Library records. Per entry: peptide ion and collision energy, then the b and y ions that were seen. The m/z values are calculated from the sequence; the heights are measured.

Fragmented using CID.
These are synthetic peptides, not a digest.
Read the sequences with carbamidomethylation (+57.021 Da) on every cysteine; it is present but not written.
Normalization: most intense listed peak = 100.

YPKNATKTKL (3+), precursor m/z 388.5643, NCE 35
'132.102': 4 y1
'245.173': 2 y4 2+
'260.197': 2 y2
'261.123': 10 b2
'295.697': 3 y5 2+
'331.216': 2 y6 2+
'338.177': 7 b6 2+
'361.245': 9 y3
'402.224': 2 b7 2+
'452.748': 26 b8 2+
'489.340': 10 y4
'500.811': 100 y9 2+
'503.261': 2 b4
'516.795': 20 b9 2+
'574.298': 2 b5
'590.387': 3 y5
'661.424': 2 y6
'675.346': 2 b6
'775.467': 6 y7
'803.441': 2 b7

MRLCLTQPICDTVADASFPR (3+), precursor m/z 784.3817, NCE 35
'272.172': 9 y2
'288.149': 2 b2
'401.233': 2 b3
'419.240': 20 y3
'452.231': 3 b7 2+
'482.248': 1 y9 2+
'500.757': 4 b8 2+
'506.272': 15 y4
'557.299': 12 b9 2+
'561.264': 2 b4
'577.309': 12 y5
'619.777': 8 y11 2+
'637.314': 10 b10 2+
'674.348': 6 b5
'676.319': 3 y12 2+
'692.336': 31 y6
'694.828': 8 b11 2+
'724.846': 41 y13 2+
'745.352': 25 b12 2+
'763.373': 100 y7
'775.395': 24 b6
'794.886': 10 b13 2+
'830.404': 23 b14 2+
'839.399': 1 y15 2+
'862.442': 14 y8
'887.918': 12 b15 2+
'895.941': 3 y16 2+
'903.454': 35 b7
'923.436': 11 b16 2+
'963.489': 7 y9
'966.952': 29 b17 2+
'975.956': 2 y17 2+
'1032.498': 9 y18 2+
'1040.487': 20 b18 2+
'1078.516': 8 y10
'1089.013': 3 b19 2+
'1113.591': 6 b9
'1238.547': 12 y11
'1448.684': 4 y13

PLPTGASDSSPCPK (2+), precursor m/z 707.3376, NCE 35
'501.249': 2 y4
'537.303': 1 b6
'602.269': 100 y12 2+
'658.811': 4 y13 2+
'675.313': 4 y6
'739.362': 2 b8
'790.340': 2 y7
'877.372': 4 y8
'948.409': 2 y9
'1005.431': 4 y10
'1106.478': 1 y11
'1203.531': 15 y12

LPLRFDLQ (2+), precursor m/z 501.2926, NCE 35
'147.076': 7 y1
'211.144': 4 b2
'260.160': 9 y2
'324.228': 2 b3
'371.716': 4 b6 2+
'375.187': 1 y3
'396.224': 2 y6 2+
'428.258': 4 b7 2+
'444.751': 100 y7 2+
'480.329': 10 b4
'522.256': 3 y4
'627.398': 4 b5
'678.357': 7 y5
'742.425': 20 b6
'791.441': 19 y6
'855.509': 51 b7
'888.494': 11 y7

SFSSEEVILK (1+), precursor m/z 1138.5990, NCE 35
'373.281': 27 y3
'409.172': 7 b4
'472.349': 39 y4
'538.214': 9 b5
'601.392': 48 y5
'667.257': 36 b6
'730.435': 82 y6
'766.325': 100 b7
'817.467': 16 y7
'879.409': 82 b8
'904.499': 36 y8
'992.494': 36 b9

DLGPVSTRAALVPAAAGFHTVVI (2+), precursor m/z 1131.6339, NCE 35
'568.345': 2 y5
'772.435': 2 y7
'826.442': 1 b8
'843.472': 2 y8
'847.491': 2 y17 2+
'891.007': 2 y18 2+
'897.479': 2 b9
'914.509': 2 y9
'916.494': 20 b19 2+
'967.018': 35 b20 2+
'968.516': 4 b10
'985.547': 3 y10
'989.068': 2 y20 2+
'1016.552': 45 b21 2+
'1017.578': 6 y21 2+
'1066.087': 100 b22 2+
'1074.120': 22 y22 2+
'1081.600': 12 b11
'1082.599': 44 y11
'1180.668': 75 b12
'1181.668': 24 y12
'1277.721': 1 b13
'1294.752': 2 y13
'1348.758': 4 b14
'1419.795': 8 b15
'1490.833': 8 b16
'1547.854': 3 b17
'1694.922': 12 b18

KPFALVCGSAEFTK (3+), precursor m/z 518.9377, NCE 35
'226.155': 2 b2
'248.160': 2 y2
'298.158': 2 y5 2+
'328.710': 16 b6 2+
'341.674': 4 y6 2+
'370.185': 10 y7 2+
'373.223': 3 b3
'395.229': 23 y3
'408.725': 73 b7 2+
'437.236': 14 b8 2+
'444.261': 6 b4
'450.200': 100 y8 2+
'480.752': 18 b9 2+
'499.734': 15 y9 2+
'524.271': 6 y4
'556.276': 4 y10 2+
'557.345': 50 b5
'580.792': 4 b11 2+
'591.795': 1 y11 2+
'595.309': 21 y5
'654.326': 4 b12 2+
'656.413': 74 b6
'665.329': 4 y12 2+
'682.341': 16 y6
'704.850': 13 b13 2+
'739.362': 80 y7
'816.444': 10 b7
'873.465': 2 b8
'899.393': 23 y8

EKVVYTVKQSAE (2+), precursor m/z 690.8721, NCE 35
'258.145': 3 b2
'357.213': 5 b3
'410.234': 3 b7 2+
'434.188': 1 y4
'456.282': 8 b4
'474.282': 9 b8 2+
'538.311': 1 b9 2+
'562.283': 10 y5
'581.827': 5 b10 2+
'617.346': 11 b11 2+
'619.345': 100 b5
'626.351': 8 y11 2+
'661.352': 7 y6
'720.393': 2 b6
'762.399': 12 y7
'819.461': 5 b7
'925.463': 22 y8
'947.556': 2 b8
'1024.531': 13 y9
'1075.615': 2 b9
'1123.599': 8 y10
'1162.647': 21 b10